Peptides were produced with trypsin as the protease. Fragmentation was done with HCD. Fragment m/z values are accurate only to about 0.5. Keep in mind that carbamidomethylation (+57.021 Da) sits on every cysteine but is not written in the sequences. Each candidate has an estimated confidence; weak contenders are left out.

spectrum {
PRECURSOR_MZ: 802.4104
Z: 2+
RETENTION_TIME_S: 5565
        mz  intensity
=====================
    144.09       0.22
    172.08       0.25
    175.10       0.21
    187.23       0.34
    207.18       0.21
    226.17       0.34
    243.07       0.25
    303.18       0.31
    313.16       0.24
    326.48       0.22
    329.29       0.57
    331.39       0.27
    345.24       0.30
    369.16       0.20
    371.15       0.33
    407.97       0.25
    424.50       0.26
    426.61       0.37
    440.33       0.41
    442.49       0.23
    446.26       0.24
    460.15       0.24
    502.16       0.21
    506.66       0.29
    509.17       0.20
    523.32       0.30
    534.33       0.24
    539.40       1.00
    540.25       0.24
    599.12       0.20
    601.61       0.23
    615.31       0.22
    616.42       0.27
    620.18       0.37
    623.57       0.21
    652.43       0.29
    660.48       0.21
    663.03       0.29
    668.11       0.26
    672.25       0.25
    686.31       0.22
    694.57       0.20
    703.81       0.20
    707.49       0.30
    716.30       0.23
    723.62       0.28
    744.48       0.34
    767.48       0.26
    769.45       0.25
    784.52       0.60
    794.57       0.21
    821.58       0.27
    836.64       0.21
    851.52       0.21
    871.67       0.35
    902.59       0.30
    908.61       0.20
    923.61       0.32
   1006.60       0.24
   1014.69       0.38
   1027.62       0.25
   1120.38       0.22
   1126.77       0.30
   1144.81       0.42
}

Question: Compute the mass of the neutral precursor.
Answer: Taking the proton mass 1.00728 off the m/z and then multiplying by 2 gives 1602.806 Da.

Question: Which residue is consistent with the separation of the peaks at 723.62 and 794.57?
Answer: The gap amounts to 70.95; the matching residue is alanine (A) at residue mass 71.04.

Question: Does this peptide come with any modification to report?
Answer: Yes, namely oxidation on M6.

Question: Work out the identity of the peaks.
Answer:
175.10 y1+ +R
329.29 y3+ +PG
442.49 y4+ +L
539.40 y5+ +P
652.43 y6+ +L
723.62 y7+ +A
794.57 y8+ +A
923.61 y9+ +E
534.33 b5+
540.25 y5+ isotope

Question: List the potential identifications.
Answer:
* GDTFLM[+15.9949]EAALPLPGR, near certain, 99%

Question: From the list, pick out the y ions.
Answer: y1, y3, y4, y5, y6, y7, y8 and y9.

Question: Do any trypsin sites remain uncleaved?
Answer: It has none.

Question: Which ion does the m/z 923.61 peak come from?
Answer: That's y9+ at m/z 923.61, in other words the last 9 residues (EAALPLPGR), charge 1+.

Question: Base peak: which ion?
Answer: m/z 539.40 is identified as y5+, representing the last 5 residues (PLPGR), charge 1+.